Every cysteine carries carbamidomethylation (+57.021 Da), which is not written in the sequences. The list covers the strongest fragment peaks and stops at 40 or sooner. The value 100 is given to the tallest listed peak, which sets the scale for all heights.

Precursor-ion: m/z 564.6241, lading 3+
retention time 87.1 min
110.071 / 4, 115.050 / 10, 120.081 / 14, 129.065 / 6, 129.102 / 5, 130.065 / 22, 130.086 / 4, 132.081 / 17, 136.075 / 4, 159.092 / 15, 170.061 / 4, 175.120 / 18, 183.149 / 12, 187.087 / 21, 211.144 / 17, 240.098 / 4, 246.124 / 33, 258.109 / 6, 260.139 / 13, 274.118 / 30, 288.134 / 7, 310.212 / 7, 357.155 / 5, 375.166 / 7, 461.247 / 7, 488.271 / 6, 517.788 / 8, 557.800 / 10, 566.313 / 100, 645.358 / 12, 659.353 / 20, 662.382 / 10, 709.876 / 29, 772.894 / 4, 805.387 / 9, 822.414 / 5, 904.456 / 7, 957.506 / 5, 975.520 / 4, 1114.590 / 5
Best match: SWTWPLVCPPHRR
Match probability: 99%
Modified residues: only the fixed ones | Molecular formula: C78H114N24O17S | Calculated monoisotopic mass: 1690.8514 Da | Precursor error: -0.6 ppm | Bond coverage: 8 of 12 | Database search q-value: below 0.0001 | Precursor neutral mass: 1690.850 Da | Order not shown by the fragments: S1-W2, P9-R12
Peak annotations:
ion	m/z
imm H	110.071
imm W	159.092
y1	175.120
internal-PL-CO	183.149
internal-PL	211.144
a2	246.124
internal-WT-CO	260.139
b2	274.118
internal-WT	288.134
internal-PLV	310.212
b3-H2O	357.155
b3	375.166
y7^2	461.247
internal-PPHR	488.271
y8^2	517.788
y9-NH3^2	557.800
y9^2	566.313
y5-NH3	645.358
y10^2	659.353
y5	662.382
y11^2	709.876
y6-NH3	805.387
y6	822.414
y7-NH3	904.456
y9-NH3	1114.590

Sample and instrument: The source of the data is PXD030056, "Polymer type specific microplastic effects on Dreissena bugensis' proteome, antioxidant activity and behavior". Organism: Dreissena rostriformis bugensis. Quagga mussels (Dreissena bugensis) were exposed for nine days to microplastic particles of polyamide, polyethylene terephthalate, polystyrene or polylactic acid, or to ground mussel shell as a natural particle control. Behaviour, antioxidant enzyme activity and the digestive gland proteome were compared between exposure groups. Digested with trypsin. Spectra were acquired on Q Exactive HF-X.